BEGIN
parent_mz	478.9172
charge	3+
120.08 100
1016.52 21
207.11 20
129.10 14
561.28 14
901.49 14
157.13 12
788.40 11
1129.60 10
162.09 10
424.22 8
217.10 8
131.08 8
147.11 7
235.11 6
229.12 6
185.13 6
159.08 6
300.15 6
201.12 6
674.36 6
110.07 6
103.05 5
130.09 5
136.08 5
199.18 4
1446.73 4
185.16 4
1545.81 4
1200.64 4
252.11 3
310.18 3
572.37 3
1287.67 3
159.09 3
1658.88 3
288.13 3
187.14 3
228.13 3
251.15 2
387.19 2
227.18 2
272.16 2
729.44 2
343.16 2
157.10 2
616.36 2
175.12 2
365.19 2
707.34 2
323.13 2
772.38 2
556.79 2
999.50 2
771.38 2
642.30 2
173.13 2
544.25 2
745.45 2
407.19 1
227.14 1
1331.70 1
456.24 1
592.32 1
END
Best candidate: FSALDLNIHNYK (confidence 99%)
Chemical formula: C66H99N17O19
Mass error: -0.4 ppm
Bonds covered: 11 of 11
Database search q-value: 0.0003
Protein match: Bleomycin hydrolase (NEMVEDRAFT_v1g86594, A7RM23)
Protein positions: 337-348
Protein's organism: Nematostella vectensis
Observed mass: 1433.730 Da
Stretches of unproven order: none
Fragment annotation: y1 at 147.11 | y2 at 310.18 | y3 at 424.22 | y4 at 561.28 | y5 at 674.36 | y6 at 788.40 | y7 at 901.49 | y8 at 1016.52 | y9 at 1129.60 | y10 at 1200.64 | y11 at 1287.67 | b2 at 235.11 | y1-H2O at 129.10 | y1-NH3 at 130.09 | y3-NH3 at 407.19 | y4-NH3 at 544.25 | y6-NH3 at 771.38 | y8-NH3 at 999.50 | y9-NH3++ at 556.79 | b2-H2O at 217.10 | b3-H2O at 288.13 | a2 at 207.11 | internal-SA-CO at 131.08 | internal-AL-CO at 157.13 | internal-SA at 159.08 | internal-AL at 185.13 | internal-LD-CO at 201.12 | internal-LN at 228.13 | internal-LD at 229.12 | internal-IH at 251.15 | internal-HN at 252.11 | internal-SAL at 272.16 | internal-ALD at 300.15 | internal-DLN at 343.16 | internal-NIH at 365.19 | internal-SALD at 387.19 | internal-LDLN at 456.24 | imm H at 110.07 | imm F at 120.08 | imm Y at 136.08

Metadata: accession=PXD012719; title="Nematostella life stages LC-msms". The analysed material came from Nematostella vectensis. The proteins underwent trypsin digestion. Acquisition instrument: Q Exactive. Fragment m/z values are singly charged equivalents where a charge could be assigned, and as recorded otherwise.